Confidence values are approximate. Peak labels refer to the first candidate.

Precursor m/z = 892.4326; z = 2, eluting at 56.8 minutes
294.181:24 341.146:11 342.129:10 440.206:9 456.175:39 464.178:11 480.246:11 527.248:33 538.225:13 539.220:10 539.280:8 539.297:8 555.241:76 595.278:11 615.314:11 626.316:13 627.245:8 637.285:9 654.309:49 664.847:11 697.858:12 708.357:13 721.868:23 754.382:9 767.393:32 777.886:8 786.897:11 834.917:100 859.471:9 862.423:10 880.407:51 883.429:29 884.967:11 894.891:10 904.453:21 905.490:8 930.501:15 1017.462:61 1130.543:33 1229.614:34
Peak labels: 294.18 [y2 +FK], 480.25 [y4 +GE], 595.28 [y5 +D], 708.36 [y6 +L], 880.41 [y8 +GD], 1017.46 [y9 +H], 1130.54 [y10 +I], 1229.61 [y11 +V], 615.31 [y11++], 664.85 [y12++ +V], 721.87 [y13++ +N], 834.92 [y15++ +PE], 342.13 [b3 +DPE], 456.18 [b4 +N], 555.24 [b5 +V], 654.31 [b6 +V], 767.39 [b7 +I], 904.45 [b8 +H], 637.29 [b6-NH3], 527.25 [a5], 626.32 [a6], 883.43 [parent-H2O++], 341.15 [internal PEN], 539.28 [internal PENVV]
Top candidate: DPENVVIHGDLDGEFK, very strong, 99%
Formula: C78H118N20O28 | Calculated mass: 1782.8424 Da | Mass error: +4.6 ppm | Matched intensity: 81% | Bonds covered: 11 of 15 | Neutral mass: 1782.851 Da | Residues whose order the peaks leave open: P2-E3, G9-D10, G13-E14, F15-K16

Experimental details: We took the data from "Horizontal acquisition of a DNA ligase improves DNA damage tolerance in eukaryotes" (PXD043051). The sample material stems from Adineta vaga. Proteins were subjected to digestion with trypsin. Source instrument: timsTOF Pro.